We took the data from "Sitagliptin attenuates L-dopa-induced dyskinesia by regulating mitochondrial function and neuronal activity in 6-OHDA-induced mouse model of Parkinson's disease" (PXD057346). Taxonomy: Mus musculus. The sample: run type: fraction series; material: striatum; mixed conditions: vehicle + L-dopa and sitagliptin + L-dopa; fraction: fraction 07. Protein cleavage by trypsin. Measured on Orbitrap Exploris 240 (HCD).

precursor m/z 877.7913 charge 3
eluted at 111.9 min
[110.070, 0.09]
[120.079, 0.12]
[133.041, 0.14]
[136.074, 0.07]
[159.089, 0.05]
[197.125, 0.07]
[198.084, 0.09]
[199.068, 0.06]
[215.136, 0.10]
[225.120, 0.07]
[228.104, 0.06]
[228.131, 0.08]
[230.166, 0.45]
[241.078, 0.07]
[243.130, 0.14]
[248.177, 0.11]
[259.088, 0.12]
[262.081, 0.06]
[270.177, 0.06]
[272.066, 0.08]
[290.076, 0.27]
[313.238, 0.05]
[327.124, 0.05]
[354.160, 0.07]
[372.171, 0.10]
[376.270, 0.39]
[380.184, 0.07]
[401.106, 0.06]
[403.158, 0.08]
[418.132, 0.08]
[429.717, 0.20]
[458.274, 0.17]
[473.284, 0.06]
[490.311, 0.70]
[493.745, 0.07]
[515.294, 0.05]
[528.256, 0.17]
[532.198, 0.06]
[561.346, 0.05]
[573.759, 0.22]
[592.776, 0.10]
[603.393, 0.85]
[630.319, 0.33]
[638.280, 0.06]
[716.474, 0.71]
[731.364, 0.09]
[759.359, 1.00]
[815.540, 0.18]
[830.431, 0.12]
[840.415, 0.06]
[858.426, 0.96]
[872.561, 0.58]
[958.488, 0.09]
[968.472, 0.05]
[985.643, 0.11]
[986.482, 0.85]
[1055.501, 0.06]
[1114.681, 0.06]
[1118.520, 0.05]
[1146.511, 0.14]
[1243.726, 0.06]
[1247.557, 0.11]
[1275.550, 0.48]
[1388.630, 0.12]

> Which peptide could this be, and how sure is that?
(+229.16)-K(+100.02)GDEVQC(+57.02)EIEELGVIINK(+229.16) (prob. 90%)

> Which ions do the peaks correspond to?
133.041 = imm(C(cam)), 215.136 = EI-28 internal, 225.120 = EI-18 internal, 228.131 = VQ internal, 230.166 = cleaved tag, 241.078 = EE-18 internal, 243.130 = EI internal, 259.088 = EE internal, 262.081 = C(+57.02)E-28 internal, 270.177 = LGV internal, 272.066 = C(+57.02)E-18 internal, 290.076 = C(+57.02)E internal, 354.160 = EIE-18 internal, 372.171 = EIE internal, 376.270 = y1, 380.184 = b4^2, 403.158 = C(+57.02)EI internal, 418.132 = QC(+57.02)E internal, 429.717 = b5^2, 458.274 = b1, 473.284 = y2-17, 490.311 = y2, 493.745 = b6^2, 515.294 = b2, 532.198 = C(+57.02)EIE internal, 573.759 = b7^2, 603.393 = y3, 630.319 = b3, 638.280 = b8^2, 716.474 = y4, 731.364 = a4, 759.359 = b4, 815.540 = y5, 830.431 = a5, 840.415 = b5-18, 858.426 = b5, 872.561 = y6, 958.488 = a6, 968.472 = b6-18, 985.643 = y7, 986.482 = b6, 1114.681 = y8, 1118.520 = a7, 1146.511 = b7, 1243.726 = y9, 1247.557 = a8, 1275.550 = b8, 1388.630 = b9

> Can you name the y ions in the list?
y1, y2, y3, y4, y5, y6, y7, y8 and y9.

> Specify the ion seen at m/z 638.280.
Ion: b8^2. m/z: 638.280. Corresponds to the first 8 residues (KGDEVQCE), charge 2+.

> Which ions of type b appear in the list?
b1, b2, b3, b4, b5, b6, b7, b8 and b9.

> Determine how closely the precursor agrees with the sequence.
We calculate m/z 877.8032, so the error is -13.6 ppm.